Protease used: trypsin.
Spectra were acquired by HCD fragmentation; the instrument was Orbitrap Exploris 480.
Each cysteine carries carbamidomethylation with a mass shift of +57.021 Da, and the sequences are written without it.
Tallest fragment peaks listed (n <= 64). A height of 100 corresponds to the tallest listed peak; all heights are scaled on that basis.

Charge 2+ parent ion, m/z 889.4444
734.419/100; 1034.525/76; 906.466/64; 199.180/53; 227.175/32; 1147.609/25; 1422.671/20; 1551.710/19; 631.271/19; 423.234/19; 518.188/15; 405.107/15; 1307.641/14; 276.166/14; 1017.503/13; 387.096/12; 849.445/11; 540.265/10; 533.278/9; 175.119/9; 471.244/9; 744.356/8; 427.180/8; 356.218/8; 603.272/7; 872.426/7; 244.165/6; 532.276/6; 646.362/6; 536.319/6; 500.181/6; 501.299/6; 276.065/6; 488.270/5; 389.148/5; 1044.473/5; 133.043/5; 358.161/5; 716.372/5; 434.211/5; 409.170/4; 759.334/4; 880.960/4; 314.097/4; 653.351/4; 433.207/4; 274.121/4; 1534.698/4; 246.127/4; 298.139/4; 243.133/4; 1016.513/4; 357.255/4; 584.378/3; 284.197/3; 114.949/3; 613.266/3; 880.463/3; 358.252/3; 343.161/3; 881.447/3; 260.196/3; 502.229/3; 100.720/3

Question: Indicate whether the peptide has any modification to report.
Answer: No, nothing to report.

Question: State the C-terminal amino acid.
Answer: R, arginine.

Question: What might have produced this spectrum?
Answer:
1. LIEDCIQGDPTLFTR 99%

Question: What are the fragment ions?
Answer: immonium C(cam) (133.04); y(1) (175.12); a(2) (199.18); b(2) (227.18); IE internal (243.13); CI-CO internal (246.13); CI internal (274.12); DC internal (276.07); y(2) (276.17); b(3) (356.22); IED internal (358.16); EDC-H2O internal (387.10); DCI internal (389.15); EDC internal (405.11); y(3) (423.23); b(4) (471.24); IEDC internal (518.19); y(4) (536.32); b(5)-H2O (613.27); b(5) (631.27); y(6) (734.42); b(6) (744.36); y(7) (849.45); y(8) (906.47); y(9)-H2O (1016.51); y(9)-NH3 (1017.50); y(9) (1034.53); b(9) (1044.47); y(10) (1147.61); y(11) (1307.64); y(12) (1422.67); y(13) (1551.71)

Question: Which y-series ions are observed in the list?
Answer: y1, y2, y3, y4, y6, y7, y8, y9, y10, y11, y12 and y13.